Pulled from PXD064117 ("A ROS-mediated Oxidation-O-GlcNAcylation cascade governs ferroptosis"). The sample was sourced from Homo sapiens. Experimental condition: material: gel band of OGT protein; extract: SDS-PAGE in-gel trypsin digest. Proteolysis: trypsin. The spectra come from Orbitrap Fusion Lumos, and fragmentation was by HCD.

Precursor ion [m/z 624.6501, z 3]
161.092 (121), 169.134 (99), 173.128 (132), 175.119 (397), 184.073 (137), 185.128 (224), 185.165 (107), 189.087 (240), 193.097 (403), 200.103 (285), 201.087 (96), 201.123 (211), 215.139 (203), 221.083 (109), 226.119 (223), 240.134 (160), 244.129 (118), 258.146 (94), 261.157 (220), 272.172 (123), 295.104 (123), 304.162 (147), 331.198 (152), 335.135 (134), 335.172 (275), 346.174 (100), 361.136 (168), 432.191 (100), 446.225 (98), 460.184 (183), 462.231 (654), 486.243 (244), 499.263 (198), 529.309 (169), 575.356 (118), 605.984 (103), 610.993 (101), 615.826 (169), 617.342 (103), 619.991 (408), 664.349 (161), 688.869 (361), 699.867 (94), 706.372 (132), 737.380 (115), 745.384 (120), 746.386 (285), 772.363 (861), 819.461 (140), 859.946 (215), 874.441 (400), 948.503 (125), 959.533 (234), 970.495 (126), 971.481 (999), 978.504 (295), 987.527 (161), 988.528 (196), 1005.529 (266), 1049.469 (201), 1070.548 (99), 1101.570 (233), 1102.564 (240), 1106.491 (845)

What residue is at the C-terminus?
Residue: arginine (R).

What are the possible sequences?
STGDIAGTVVPETN(+0.98)KEPR, 98%

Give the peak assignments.
| m/z | ion |
|---|---|
| 971.481 | y8 |
| 175.119 | y1 |
| 486.243 | y8 2+ |
| 189.087 | b2 |
| 529.309 | y4 |
| 361.136 | b4 |
| 664.349 | y12 2+ |
| 240.134 | int. GTV-H2O |
| 272.172 | y2 |
| 161.092 | a2 |
| 745.384 | y6 |
| 1070.548 | y9 |
| 258.146 | int. GTV |
| 699.867 | y13 2+ |

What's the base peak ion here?
m/z 971.481: y8, the last 8 residues (PETNKEPR), charge 1+.

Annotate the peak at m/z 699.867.
m/z 699.867 is assigned as y13 2+, that is, the last 13 residues (AGTVVPETNKEPR), charge 2+.